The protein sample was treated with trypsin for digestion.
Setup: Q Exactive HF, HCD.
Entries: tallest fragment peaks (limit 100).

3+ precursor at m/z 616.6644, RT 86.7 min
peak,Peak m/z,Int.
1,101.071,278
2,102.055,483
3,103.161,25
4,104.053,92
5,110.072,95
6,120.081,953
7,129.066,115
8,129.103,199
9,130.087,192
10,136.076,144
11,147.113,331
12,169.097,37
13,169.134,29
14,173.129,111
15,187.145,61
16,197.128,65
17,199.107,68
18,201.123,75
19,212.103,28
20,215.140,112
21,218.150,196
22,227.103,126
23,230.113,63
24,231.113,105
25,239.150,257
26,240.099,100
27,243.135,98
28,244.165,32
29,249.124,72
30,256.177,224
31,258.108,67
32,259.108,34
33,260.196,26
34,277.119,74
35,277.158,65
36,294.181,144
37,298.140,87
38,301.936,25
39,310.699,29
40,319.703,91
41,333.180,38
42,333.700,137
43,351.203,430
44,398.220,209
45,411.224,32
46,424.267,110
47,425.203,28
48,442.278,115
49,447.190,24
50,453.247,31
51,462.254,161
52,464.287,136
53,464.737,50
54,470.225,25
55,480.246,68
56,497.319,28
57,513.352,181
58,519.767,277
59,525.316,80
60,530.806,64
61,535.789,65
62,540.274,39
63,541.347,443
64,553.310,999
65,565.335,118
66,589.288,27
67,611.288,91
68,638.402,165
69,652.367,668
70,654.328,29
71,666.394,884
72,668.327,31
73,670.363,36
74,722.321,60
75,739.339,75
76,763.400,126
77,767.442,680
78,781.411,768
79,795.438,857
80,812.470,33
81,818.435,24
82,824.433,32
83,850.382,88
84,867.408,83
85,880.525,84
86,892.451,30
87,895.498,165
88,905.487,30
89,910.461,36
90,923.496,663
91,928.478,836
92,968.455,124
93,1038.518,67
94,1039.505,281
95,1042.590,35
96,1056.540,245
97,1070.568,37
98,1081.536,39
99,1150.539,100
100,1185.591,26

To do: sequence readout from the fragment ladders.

For precursor m/z 616.6644 and charge 3+: neutral mass 1846.971 Da.

From the C-terminus, the y series, with water plus one proton (19.018) as its origin:
y1 147.113: +128.095 = K
y2 218.150: +71.037 = A
y3 333.180: +115.030 = D
y4 480.246: +147.066 = F
y5 611.288: +131.042 = M
y6 739.339: +128.051 = Q
y7 867.408: +128.069 = Q
y8 968.455: +101.047 = T
y9 1081.536: +113.081 = L/I
Remaining mass between the last y ion and MH+: 766.44 = residues not identified by this step

b ions: N-terminus first, starting mass one proton (1.007):
b(n) 442.278: +441.271 = residues not identified by this step
b(n) 541.347: +99.069 = V
b(n) 638.402: +97.055 = P
b(n) 767.442: +129.040 = E
b(n) 880.525: +113.083 = L/I

So far the sequence reads [441.271]VPELTQQMFDAK, with masses in place of the unread parts. Mass does not tell L from I, so L stands for either.

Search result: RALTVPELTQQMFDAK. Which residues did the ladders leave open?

RALT accounts for the 441.271 gap (calc. 441.270).
Its calculated mass is 1846.961 Da, and the precursor gives 1846.971.

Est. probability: 99%
Marked peaks: {"101.071": "Q immonium", "102.055": "E immonium", "104.053": "M immonium", "120.081": "F immonium", "129.103": "y1-H2O+", "130.087": "y1-NH3+", "147.113": "y1+", "201.123": "y2-NH3+", "218.150": "y2+", "310.699": "b6-H2O++", "319.703": "b6++", "333.180": "y3+", "424.267": "b4-H2O+", "425.203": "y7-H2O++", "442.278": "b4+", "480.246": "y4+", "513.352": "a5+", "541.347": "b5+", "611.288": "y5+", "638.402": "b6+", "654.328": "y11++", "722.321": "y6-NH3+", "739.339": "y6+", "767.442": "b7+", "850.382": "y7-NH3+", "867.408": "y7+", "880.525": "b8+", "968.455": "y8+", "1081.536": "y9+"}